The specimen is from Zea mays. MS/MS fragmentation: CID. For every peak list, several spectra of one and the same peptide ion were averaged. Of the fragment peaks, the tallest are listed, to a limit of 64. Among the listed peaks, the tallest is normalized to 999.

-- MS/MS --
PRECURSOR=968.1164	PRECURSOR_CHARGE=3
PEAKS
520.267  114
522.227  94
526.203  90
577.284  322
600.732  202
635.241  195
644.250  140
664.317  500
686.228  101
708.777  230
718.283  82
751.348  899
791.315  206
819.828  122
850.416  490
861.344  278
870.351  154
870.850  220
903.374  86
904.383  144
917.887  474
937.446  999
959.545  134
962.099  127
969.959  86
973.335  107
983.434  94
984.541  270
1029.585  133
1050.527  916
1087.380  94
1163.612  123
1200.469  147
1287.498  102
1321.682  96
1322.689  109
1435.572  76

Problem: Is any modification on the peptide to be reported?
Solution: The answer is yes: carbamidomethylation on C3 and carbamidomethylation on C6.

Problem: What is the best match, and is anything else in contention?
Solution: GPC(+57.02)PNC(+57.02)GTENLSFFGTILSVSSGGTTNK, 99%

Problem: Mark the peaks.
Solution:
520.27,y(5)
577.28,y(6)
664.32,y(7)
751.35,y(8)
850.42,y(9)
937.45,y(10)
1050.53,y(11)
1163.61,y(12)
1321.68,y(14)
526.20,b(5)
686.23,b(6)
973.34,b(9)
1087.38,b(10)
1200.47,b(11)
1287.50,b(12)
962.10,p-H2O+++
1322.69,y(14) M+1